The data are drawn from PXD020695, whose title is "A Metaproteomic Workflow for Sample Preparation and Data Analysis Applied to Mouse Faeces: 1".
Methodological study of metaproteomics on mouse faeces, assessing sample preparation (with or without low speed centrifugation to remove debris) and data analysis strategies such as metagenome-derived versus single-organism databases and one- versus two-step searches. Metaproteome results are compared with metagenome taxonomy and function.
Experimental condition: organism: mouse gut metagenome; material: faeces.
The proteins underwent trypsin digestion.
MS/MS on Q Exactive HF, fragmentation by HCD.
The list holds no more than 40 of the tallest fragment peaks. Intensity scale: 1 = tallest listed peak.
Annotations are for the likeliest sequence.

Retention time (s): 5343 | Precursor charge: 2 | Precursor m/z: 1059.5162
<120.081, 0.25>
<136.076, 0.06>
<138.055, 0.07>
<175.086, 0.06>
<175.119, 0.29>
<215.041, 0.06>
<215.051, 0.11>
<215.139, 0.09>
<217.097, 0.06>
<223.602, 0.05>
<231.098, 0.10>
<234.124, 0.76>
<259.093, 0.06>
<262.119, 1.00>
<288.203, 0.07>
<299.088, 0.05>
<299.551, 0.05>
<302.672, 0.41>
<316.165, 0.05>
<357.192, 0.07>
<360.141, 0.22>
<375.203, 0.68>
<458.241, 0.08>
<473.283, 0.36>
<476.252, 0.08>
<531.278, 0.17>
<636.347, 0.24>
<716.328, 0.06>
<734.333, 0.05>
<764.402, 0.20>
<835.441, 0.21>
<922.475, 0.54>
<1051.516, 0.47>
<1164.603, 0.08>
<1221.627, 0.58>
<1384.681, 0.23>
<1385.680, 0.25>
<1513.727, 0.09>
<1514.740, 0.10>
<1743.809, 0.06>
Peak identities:
175.12	y1
288.20	y2
473.28	y4
636.35	y5
764.40	y6
835.44	y7
922.48	y8
1051.52	y9
1164.60	y10
1221.63	y11
1384.68	y12
1513.73	y13
1743.81	y15
262.12	b2
375.20	b3
476.25	b4
734.33	b6
357.19	b3-H2O
458.24	b4-H2O
716.33	b6-H2O
234.12	a2
215.14	int. IT
231.10	int. TE
259.09	int. EE
360.14	int. TEE
120.08	imm(F)
136.08	imm(Y)
1385.68	y12 M+1
1514.74	y13 M+1
Peptide call: NFITEEYGLESAQYGQIR
P(correct): 99%
Modified residues: none | Molecular formula: C94H140N24O32 | Calculated mass: 2117.0065 Da | Error: +5.3 ppm | Share of listed intensity explained: 87% | Bond coverage: 15 of 17 | Measured neutral mass: 2117.018 Da